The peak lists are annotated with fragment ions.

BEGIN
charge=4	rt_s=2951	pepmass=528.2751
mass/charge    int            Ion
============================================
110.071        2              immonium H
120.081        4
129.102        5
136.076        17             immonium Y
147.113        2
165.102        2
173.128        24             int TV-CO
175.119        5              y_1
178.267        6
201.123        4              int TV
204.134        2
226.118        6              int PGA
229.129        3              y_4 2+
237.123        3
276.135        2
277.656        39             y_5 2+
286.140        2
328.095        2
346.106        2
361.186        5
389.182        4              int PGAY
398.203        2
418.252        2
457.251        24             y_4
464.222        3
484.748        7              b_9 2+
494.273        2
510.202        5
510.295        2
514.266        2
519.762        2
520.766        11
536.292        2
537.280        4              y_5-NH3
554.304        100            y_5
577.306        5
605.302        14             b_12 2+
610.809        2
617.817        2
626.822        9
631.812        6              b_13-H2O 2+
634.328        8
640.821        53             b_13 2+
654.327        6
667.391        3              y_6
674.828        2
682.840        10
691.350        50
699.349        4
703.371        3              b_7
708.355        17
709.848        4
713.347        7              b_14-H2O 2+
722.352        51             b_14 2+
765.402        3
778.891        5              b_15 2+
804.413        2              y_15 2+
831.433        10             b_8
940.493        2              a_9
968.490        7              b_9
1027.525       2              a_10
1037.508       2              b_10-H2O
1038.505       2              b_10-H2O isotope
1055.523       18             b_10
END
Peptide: RGSTTTVQHSPGAYIPPNAR
Confidence in the match: 0.99
Elemental formula: C90H144N30O29
Mass error: -0.1 ppm
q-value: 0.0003
Protein match: Serine/threonine-protein kinase KSP1 (KSP1, P38691)
Residues: 622-641
Species: Saccharomyces cerevisiae

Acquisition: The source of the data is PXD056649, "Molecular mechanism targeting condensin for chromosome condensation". Sample: Saccharomyces cerevisiae. Recorded for this sample: material: recombinant full-length Sgo1 with condensin holo-complex; treatment: BS3 crosslinking; extract: gel band, GluC then trypsin digest. For digestion, trypsin was used. Source instrument: Orbitrap Fusion Lumos.